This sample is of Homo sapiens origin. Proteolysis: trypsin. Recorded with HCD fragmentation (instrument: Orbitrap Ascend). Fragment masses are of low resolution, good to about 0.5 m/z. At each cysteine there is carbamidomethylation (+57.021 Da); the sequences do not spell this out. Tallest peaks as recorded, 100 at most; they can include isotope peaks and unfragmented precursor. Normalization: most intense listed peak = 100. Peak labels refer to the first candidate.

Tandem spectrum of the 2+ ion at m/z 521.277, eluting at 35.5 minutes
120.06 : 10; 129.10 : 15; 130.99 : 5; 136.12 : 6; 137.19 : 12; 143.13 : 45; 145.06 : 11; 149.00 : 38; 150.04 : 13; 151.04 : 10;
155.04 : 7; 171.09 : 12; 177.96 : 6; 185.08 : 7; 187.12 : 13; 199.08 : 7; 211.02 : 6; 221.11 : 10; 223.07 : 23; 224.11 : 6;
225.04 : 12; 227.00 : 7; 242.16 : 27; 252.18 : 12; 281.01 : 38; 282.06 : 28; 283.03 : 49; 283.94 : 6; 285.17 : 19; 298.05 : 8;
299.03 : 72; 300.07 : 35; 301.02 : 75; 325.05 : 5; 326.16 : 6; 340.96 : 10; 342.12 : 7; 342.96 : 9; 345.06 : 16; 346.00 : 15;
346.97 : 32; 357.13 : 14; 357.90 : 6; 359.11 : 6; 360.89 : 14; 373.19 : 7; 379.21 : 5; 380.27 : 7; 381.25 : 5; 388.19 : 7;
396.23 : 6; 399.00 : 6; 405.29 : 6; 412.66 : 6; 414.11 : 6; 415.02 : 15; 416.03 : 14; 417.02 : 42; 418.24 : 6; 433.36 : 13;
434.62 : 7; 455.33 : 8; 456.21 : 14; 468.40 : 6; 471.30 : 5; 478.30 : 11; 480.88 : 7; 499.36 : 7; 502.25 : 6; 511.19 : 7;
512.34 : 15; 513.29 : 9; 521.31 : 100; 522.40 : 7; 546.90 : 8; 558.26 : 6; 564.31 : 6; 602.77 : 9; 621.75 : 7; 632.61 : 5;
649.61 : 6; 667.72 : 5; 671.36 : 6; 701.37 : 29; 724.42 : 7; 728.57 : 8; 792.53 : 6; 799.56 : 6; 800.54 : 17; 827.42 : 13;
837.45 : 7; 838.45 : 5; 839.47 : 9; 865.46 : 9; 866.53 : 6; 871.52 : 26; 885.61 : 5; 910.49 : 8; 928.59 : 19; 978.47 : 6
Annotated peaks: 155.04 -> y1; 357.13 -> y3; 456.21 -> y4; 701.37 -> y6; 871.52 -> y8; 171.09 -> b2; 455.33 -> b5; 137.19 -> y1-H2O; 143.13 -> a2; 558.26 -> a6; 242.16 -> y2 or b3; 800.54 -> y7 or b8; 512.34 -> prec-H2O++
Peptide: GLAVNMVDSK[Label:13C(6)15N(2)] (0.99)
Modified residues: a heavy SILAC label on K10; Monoisotopic mass: 1040.5416 Da; Intensity explained: 17%; Bond coverage: 6 of 9; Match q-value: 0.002